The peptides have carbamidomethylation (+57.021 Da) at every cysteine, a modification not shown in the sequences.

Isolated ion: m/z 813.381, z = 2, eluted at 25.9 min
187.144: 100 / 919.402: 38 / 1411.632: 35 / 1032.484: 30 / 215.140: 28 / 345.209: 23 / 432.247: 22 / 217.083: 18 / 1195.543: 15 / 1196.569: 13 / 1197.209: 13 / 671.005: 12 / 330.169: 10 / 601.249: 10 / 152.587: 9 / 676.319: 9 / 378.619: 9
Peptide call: TLDTYINEEDSPTK, 0.99
PTMs: none
Chemical formula: C69H108N16O29
Bond coverage: 8 of 13
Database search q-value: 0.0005
Neutral mass: 1624.747 Da
Order not fixed by the main ion series: T1-L2, N7-E8, E9-D10, P12-K14
Fragment ions:
| m/z | ion |
|---|---|
| 187.144 | a2+ |
| 919.402 | y8+ |
| 1411.632 | y12+ |
| 1032.484 | y9+ |
| 215.140 | b2+ |
| 345.209 | y3+ |
| 432.247 | y4+ |
| 217.083 | DT internal |
| 1195.543 | y10+ |
| 330.169 | b3+ |
| 676.319 | y6+ |

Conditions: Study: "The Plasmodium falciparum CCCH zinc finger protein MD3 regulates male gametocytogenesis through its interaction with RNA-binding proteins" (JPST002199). Sample details: organism: Plasmodium falciparum. Protein cleavage by trypsin. Ions fragmented via HCD.